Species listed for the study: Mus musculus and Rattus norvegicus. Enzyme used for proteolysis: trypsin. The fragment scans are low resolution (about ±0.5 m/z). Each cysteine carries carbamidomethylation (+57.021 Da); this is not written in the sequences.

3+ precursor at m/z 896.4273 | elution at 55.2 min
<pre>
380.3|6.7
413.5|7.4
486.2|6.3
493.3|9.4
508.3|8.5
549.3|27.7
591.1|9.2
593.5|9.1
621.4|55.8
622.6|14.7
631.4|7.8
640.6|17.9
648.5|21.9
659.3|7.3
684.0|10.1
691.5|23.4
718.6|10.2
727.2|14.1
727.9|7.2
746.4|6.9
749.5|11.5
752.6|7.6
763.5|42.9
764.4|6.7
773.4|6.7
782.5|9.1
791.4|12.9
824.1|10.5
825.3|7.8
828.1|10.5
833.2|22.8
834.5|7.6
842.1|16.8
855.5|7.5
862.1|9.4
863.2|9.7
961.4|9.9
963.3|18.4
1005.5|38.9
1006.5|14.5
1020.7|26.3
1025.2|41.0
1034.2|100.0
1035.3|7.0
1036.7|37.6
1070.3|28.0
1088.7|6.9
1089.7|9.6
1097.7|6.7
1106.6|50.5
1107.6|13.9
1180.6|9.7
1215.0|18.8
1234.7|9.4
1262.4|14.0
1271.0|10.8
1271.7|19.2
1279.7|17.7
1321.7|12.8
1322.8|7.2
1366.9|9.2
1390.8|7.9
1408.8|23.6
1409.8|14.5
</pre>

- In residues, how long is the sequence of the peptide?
  The peptide has 23 residues.

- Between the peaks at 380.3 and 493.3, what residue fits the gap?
  Difference 113.0, in line with leucine or isoleucine (L/I) (residue mass 113.1).

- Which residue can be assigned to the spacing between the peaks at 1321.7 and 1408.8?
  The spacing comes out at 87.1. That corresponds to serine (S), residue mass 87.0.

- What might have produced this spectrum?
  LHELQPSSQCVSSQTLEDVCELK
Assignment confidence: 99%

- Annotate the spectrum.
  549.3: y4; 648.5: y5; 763.5: y6; 1005.5: y8; 1106.6: y9; 1234.7: y10; 1321.7: y11; 1408.8: y12; 834.5: y14 2+; 1034.2: y18 2+; 380.3: b3; 493.3: b4; 621.4: b5; 1180.6: b10; 591.1: b10 2+; 1279.7: b11; 640.6: b11 2+; 684.0: b12 2+; 791.4: b14 2+; 842.1: b15 2+; 963.3: b17 2+; 1070.3: b19 2+; 1215.0: b21 2+; 1271.0: b22 2+; 746.4: y6-NH3; 1390.8: y12-H2O; 1025.2: y18-H2O 2+; 782.5: b14-H2O 2+; 718.6: b13-H2O 2+ or b6; 1020.7: b18 2+ or b9; 622.6: b5 isotope; 764.4: y6 isotope; 1006.5: y8 isotope; 1107.6: y9 isotope; 1322.8: y11 isotope; 1409.8: y12 isotope

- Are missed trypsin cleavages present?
  No missed cleavages.